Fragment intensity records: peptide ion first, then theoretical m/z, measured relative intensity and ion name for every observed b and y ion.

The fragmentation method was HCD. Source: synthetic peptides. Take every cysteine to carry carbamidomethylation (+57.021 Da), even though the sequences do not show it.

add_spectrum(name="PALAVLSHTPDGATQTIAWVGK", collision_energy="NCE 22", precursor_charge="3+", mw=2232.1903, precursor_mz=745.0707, mzs=[169.097, 204.134, 282.181, 303.203, 353.218, 445.758, 452.287, 489.282, 502.282, 551.798, 560.319, 565.371, 580.309, 615.828, 666.351, 672.351, 673.403, 722.875, 730.381, 774.451, 780.904, 791.405, 834.921, 837.446, 872.965, 890.509, 891.463, 902.509, 940.997, 976.515, 1003.557, 1015.539, 1033.057, 1068.576, 1343.695], intensities=[68, 45, 53, 23, 35, 54, 38, 29, 27, 20, 32, 20, 19, 39, 50, 66, 26, 30, 45, 45, 41, 14, 91, 28, 50, 28, 58, 29, 100, 68, 24, 25, 71, 33, 27], annotation=["b2", "y2", "b3", "y3", "b4", "b9++", "b5", "y4", "y9++", "b11++", "y5", "b6", "b12++", "b13++", "b14++", "y13++", "y6", "y14++", "b15++", "y7", "b16++", "y15++", "y16++", "b17++", "b18++", "b9", "y17++", "y8", "y18++", "y19++", "y9", "b20++", "y20++", "y21++", "y13"])

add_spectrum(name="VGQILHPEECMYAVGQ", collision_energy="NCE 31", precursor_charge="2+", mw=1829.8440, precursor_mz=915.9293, mzs=[147.076, 157.097, 204.098, 285.156, 303.166, 374.203, 398.240, 511.324, 537.267, 582.279, 647.800, 648.383, 729.331, 764.850, 874.478, 1003.521, 1163.551, 1294.592, 1457.655, 1528.692, 1627.761], intensities=[33, 15, 58, 30, 19, 12, 10, 13, 8, 54, 23, 79, 15, 14, 14, 22, 53, 100, 27, 60, 11], annotation=["y1", "b2", "y2", "b3", "y3", "y4", "b4", "b5", "y5", "b10++", "b11++", "b6", "b12++", "b13++", "b8", "b9", "b10", "b11", "b12", "b13", "b14"])

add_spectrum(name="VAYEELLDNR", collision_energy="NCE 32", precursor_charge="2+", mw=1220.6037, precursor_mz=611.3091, mzs=[171.113, 175.119, 289.162, 315.682, 334.176, 404.189, 444.725, 463.219, 517.273, 526.256, 561.775, 592.261, 630.357, 705.345, 759.400, 888.442, 1051.505, 1122.543], intensities=[44, 8, 83, 1, 15, 34, 1, 6, 56, 7, 1, 4, 59, 2, 100, 72, 76, 32], annotation=["b2", "y1", "y2", "y5++", "b3", "y3", "y7++", "b4", "y4", "y8++", "y9++", "b5", "y5", "b6", "y6", "y7", "y8", "y9"])

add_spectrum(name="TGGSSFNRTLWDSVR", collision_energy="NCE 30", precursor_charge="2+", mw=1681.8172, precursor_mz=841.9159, mzs=[159.076, 175.119, 216.098, 361.219, 476.246, 662.326, 705.326, 775.410, 791.392, 807.374, 876.457, 1021.506, 1207.585, 1322.612, 1409.644, 1508.713], intensities=[3, 30, 2, 100, 7, 10, 2, 6, 2, 3, 14, 6, 6, 61, 3, 9], annotation=["b2", "y1", "b3", "y3", "y4", "y5", "b13++", "y6", "y14++", "b8", "y7", "b10", "b11", "b12", "b13", "b14"])

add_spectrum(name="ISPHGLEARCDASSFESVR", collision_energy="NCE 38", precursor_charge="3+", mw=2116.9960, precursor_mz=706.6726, mzs=[175.119, 201.123, 274.187, 361.219, 435.235, 490.262, 492.257, 618.793, 637.330, 657.299, 692.817, 724.362, 757.339, 811.394, 813.881, 814.878, 842.391, 882.432, 910.921, 959.447, 997.458, 1002.963, 1157.489], intensities=[32, 7, 2, 13, 1, 6, 1, 1, 6, 4, 28, 6, 9, 9, 14, 8, 100, 22, 29, 13, 5, 1, 5], annotation=["y1", "b2", "y2", "y3", "b4", "y4", "b5", "b11++", "y5", "y11++", "y12++", "y6", "y13++", "y7", "y14++", "b15++", "y15++", "y8", "y16++", "y17++", "y9", "y18++", "y10"])

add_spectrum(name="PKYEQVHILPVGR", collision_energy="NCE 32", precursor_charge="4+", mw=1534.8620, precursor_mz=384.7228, mzs=[175.119, 195.113, 214.634, 226.155, 232.140, 271.176, 294.820, 331.209, 389.218, 428.262, 441.727, 498.269, 541.346, 554.811, 646.320, 745.388, 882.447], intensities=[26, 1, 30, 10, 60, 3, 4, 40, 3, 100, 100, 27, 5, 9, 4, 17, 16], annotation=["y1", "b3++", "y4++", "b2", "y2", "y5++", "b7+++", "y3", "b3", "y4", "b7++", "b8++", "y5", "b9++", "b5", "b6", "b7"])

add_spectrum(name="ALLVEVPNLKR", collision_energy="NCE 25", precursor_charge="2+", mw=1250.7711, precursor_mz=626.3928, mzs=[175.119, 185.128, 298.213, 397.281, 428.256, 477.790, 526.324, 530.341, 534.332, 590.874, 625.392, 627.394, 726.462, 855.505, 954.573, 1067.657], intensities=[7, 27, 64, 21, 5, 36, 21, 2, 73, 8, 20, 100, 36, 95, 54, 19], annotation=["y1", "b2", "b3", "b4", "y7++", "y8++", "b5", "y4", "y9++", "y10++", "b6", "y5", "y6", "y7", "y8", "y9"])

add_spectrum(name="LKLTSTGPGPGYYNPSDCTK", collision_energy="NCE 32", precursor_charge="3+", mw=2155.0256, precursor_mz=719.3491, mzs=[147.113, 242.186, 248.160, 351.213, 354.155, 355.270, 408.191, 411.177, 428.250, 456.318, 492.708, 505.287, 523.218, 543.350, 586.819, 610.250, 644.398, 651.277, 679.788, 701.419, 707.303, 725.372, 728.314, 756.825, 807.349, 821.346, 855.493, 874.928, 984.409, 1009.568, 1021.978, 1147.472, 1172.631, 1204.494, 1301.547, 1335.694, 1358.568, 1449.737], intensities=[3, 9, 4, 1, 25, 5, 12, 3, 1, 4, 1, 1, 9, 2, 2, 15, 3, 11, 1, 5, 100, 1, 8, 4, 1, 33, 12, 1, 21, 9, 1, 4, 10, 5, 4, 3, 2, 2], annotation=["y1", "b2", "y2", "b7++", "y6++", "b3", "y3", "y7++", "b9++", "b4", "y8++", "b11++", "y4", "b5", "b12++", "y5", "b6", "y11++", "y12++", "b7", "y6", "b14++", "y13++", "y14++", "y15++", "y7", "b9", "b17++", "y8", "b11", "y19++", "y9", "b12", "y10", "y11", "b13", "y12", "b14"])

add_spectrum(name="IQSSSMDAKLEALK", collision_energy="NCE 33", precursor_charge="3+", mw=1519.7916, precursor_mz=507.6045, mzs=[147.113, 242.150, 260.197, 329.182, 331.234, 351.231, 386.750, 444.263, 460.277, 509.784, 553.300, 573.361, 596.816, 640.332, 701.456, 704.361, 772.493, 887.520, 1018.560, 1105.592, 1192.624], intensities=[45, 32, 15, 2, 20, 5, 19, 10, 13, 15, 40, 37, 28, 100, 19, 16, 32, 49, 21, 19, 11], annotation=["y1", "b2", "y2", "b3", "y3", "y6++", "y7++", "y8++", "y4", "y9++", "y10++", "y5", "y11++", "y12++", "y6", "y13++", "y7", "y8", "y9", "y10", "y11"])

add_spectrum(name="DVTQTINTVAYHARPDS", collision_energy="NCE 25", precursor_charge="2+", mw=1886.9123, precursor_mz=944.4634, mzs=[215.103, 316.150, 318.130, 444.209, 474.231, 545.257, 545.268, 615.797, 658.341, 672.333, 672.339, 682.327, 722.863, 772.384, 785.902, 786.892, 837.416, 845.390, 873.431, 886.950, 891.942, 916.427, 972.500, 1015.496, 1043.537, 1116.543, 1206.600, 1230.586, 1343.659, 1343.670, 1414.696, 1444.718], intensities=[24, 17, 21, 12, 34, 90, 90, 7, 15, 7, 7, 76, 22, 5, 51, 29, 79, 56, 20, 19, 52, 100, 5, 42, 8, 35, 3, 80, 30, 30, 5, 12], annotation=["b2", "b3", "y3", "b4", "y4", "b5", "y5", "y11++", "b6", "b12++", "y12++", "y6", "y13++", "b7", "b14++", "y14++", "y15++", "y7", "b8", "y16++", "b16++", "y8", "b9", "y9", "b10", "y10", "b11", "y11", "b12", "y12", "b13", "y13"])

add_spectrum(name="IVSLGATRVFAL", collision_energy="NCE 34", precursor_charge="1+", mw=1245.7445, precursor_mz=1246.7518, mzs=[213.160, 300.192, 470.297, 541.334, 605.377, 642.382, 706.425, 777.462, 798.483, 834.483, 897.552, 947.567, 1034.599, 1044.620, 1115.657, 1133.668], intensities=[6, 11, 4, 5, 6, 4, 4, 4, 30, 8, 6, 7, 3, 5, 11, 100], annotation=["b2", "b3", "b5", "b6", "y5", "b7", "y6", "y7", "b8", "y8", "b9", "y9", "y10", "b10", "b11", "y11"])

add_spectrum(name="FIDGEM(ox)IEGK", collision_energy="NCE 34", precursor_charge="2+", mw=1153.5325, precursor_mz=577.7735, mzs=[147.113, 204.134, 261.160, 333.177, 376.187, 446.261, 593.296, 722.339, 779.360, 894.387, 1007.471], intensities=[9, 41, 18, 36, 4, 29, 14, 6, 33, 100, 10], annotation=["y1", "y2", "b2", "y3", "b3", "y4", "y5", "y6", "y7", "y8", "y9"])

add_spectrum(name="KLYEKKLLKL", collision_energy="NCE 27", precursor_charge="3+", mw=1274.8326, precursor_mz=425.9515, mzs=[132.102, 242.186, 260.197, 307.734, 371.781, 373.281, 395.745, 436.302, 452.287, 486.365, 508.829, 517.834, 534.292, 572.876, 574.376, 614.460, 662.387, 742.555, 871.598, 903.566, 1016.650, 1034.661], intensities=[33, 11, 22, 16, 38, 11, 14, 3, 16, 20, 33, 69, 13, 34, 100, 17, 20, 6, 7, 11, 12, 7], annotation=["y1", "b2", "y2", "y5++", "y6++", "y3", "b6++", "y7++", "b7++", "y4", "b8++", "y8++", "b4", "b9++", "y9++", "y5", "b5", "y6", "y7", "b7", "b8", "y8"])